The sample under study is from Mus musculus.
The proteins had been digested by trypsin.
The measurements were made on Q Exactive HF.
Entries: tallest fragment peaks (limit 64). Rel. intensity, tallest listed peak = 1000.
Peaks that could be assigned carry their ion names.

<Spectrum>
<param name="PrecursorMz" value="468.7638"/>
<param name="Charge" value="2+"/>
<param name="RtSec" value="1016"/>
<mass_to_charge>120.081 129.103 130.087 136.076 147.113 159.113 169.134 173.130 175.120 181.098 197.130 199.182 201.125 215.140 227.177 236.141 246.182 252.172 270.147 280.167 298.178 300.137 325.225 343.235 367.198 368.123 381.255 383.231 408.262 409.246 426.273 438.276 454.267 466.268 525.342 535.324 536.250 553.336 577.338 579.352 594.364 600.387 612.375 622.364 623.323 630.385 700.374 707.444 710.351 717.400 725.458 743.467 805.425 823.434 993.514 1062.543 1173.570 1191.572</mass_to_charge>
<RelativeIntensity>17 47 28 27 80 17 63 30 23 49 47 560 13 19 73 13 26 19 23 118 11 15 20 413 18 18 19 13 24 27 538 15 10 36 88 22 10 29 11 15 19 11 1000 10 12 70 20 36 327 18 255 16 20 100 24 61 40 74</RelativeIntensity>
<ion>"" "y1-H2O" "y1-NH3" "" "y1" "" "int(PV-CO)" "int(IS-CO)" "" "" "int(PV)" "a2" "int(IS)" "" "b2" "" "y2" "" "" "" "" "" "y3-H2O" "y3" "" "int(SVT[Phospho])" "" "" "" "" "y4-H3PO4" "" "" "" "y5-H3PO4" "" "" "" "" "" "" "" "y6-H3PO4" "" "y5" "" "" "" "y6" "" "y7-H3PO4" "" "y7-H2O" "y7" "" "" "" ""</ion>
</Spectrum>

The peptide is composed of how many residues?
Residue count: 8.

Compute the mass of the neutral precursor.
935.513 Da; that is (m/z − 1.00728) times 2.

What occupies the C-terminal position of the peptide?
Lysine, i.e. K.

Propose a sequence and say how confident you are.
IISVT[Phospho]PVK (prob. 99%)

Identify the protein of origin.
Sister chromatid cohesion protein PDS5 homolog A (Pds5a, Q6A026), residues 1203 to 1210.

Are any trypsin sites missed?
No, none.

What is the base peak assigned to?
The ion y6-H3PO4 gives the peak at m/z 612.375; it corresponds to the last 6 residues (SVTPVK), charge 1+ after loss of phosphoric acid.

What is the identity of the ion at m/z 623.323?
The peak at m/z 623.323 belongs to y5, i.e. the last 5 residues (VTPVK), charge 1+.